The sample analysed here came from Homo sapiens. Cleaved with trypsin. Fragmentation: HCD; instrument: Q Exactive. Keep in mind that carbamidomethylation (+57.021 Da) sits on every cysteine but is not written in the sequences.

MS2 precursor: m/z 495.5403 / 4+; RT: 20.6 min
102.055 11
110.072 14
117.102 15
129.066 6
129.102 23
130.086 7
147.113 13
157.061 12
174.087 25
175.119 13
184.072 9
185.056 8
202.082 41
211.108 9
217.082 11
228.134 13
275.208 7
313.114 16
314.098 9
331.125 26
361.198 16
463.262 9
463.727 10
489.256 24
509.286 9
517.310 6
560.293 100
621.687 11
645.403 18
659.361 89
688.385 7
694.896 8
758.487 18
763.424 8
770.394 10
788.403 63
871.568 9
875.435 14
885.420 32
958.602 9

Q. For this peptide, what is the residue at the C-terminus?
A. K, that is, lysine.

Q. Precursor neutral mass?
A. 1978.132 Da, i.e. (m/z − 1.00728) × 4.

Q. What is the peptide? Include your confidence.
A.
* VQLLHSQNTSLINQKKK, probability 99%

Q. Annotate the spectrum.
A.
* 110.072 = imm(H)
* 129.102 = y1-H2O
* 130.086 = y1-NH3
* 147.113 = y1
* 211.108 = b2-NH3
* 228.134 = b2
* 275.208 = y2
* 509.286 = y13+++
* 645.403 = y5
* 659.361 = b12-NH3++
* 694.896 = y12++
* 758.487 = y6
* 763.424 = y13++
* 871.568 = y7
* 958.602 = y8

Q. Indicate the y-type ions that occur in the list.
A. y1, y2, y5, y6, y7, y8, y12 and y13.

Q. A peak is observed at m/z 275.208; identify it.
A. The identity of the m/z 275.208 peak is y2: the last 2 residues (KK), charge 1+.

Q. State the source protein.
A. Myosin-6 (MYH6, P13533), residues 1715 to 1731; the same sequence is also encoded elsewhere (other genes: 1).